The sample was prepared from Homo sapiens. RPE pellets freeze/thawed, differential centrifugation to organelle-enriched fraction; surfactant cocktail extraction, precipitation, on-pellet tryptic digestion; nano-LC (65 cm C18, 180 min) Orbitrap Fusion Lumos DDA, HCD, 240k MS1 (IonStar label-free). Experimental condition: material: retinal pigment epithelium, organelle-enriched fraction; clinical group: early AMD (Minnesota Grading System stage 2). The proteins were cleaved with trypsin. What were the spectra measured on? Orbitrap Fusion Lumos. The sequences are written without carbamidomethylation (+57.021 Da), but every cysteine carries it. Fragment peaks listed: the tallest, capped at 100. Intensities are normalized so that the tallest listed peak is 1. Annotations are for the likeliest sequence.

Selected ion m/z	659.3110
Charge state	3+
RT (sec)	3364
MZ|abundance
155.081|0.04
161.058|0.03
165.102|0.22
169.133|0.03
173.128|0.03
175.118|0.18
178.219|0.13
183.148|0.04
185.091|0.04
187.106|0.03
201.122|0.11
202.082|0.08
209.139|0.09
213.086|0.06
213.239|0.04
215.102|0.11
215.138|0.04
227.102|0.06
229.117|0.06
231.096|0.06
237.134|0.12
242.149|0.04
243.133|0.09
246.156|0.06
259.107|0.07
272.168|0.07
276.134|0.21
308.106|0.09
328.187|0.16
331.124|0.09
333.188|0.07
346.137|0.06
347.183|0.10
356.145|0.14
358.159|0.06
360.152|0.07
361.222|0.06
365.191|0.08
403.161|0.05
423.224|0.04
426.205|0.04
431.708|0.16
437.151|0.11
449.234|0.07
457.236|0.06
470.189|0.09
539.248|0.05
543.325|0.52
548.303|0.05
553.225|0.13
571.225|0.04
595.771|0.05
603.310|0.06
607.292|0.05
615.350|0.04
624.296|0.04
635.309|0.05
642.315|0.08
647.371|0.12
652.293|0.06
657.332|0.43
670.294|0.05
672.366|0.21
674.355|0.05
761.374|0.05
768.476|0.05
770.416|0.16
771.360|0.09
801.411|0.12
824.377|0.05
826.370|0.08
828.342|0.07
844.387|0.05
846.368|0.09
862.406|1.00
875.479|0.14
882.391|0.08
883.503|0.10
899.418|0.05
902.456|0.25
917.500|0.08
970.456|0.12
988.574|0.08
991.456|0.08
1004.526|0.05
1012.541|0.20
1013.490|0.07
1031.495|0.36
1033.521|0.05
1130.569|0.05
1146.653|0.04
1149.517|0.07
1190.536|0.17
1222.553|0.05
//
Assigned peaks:
175.118 → y1 +R
246.156 → y2 +A
333.188 → y3 +S
543.325 → y5 +PL
272.168 → y5++
672.366 → y6 +E
801.411 → y7 +E
902.456 → y8 +T
1031.495 → y9 +E
1130.569 → y10 +V
276.134 → b2 +FQ
846.368 → b7
1013.490 → y9-H2O
259.107 → b2-NH3
828.342 → b7-H2O
356.145 → int. PEE
470.189 → int. PEEN
Peptide: FQPEENTVETEEPLSAR
Confidence in the match: confident
Monoisotopic mass: 1974.9171 Da | Explained intensity: 27% | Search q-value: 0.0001 | Residues whose order the peaks leave open: F1-Q2, P3-T7, P13-L14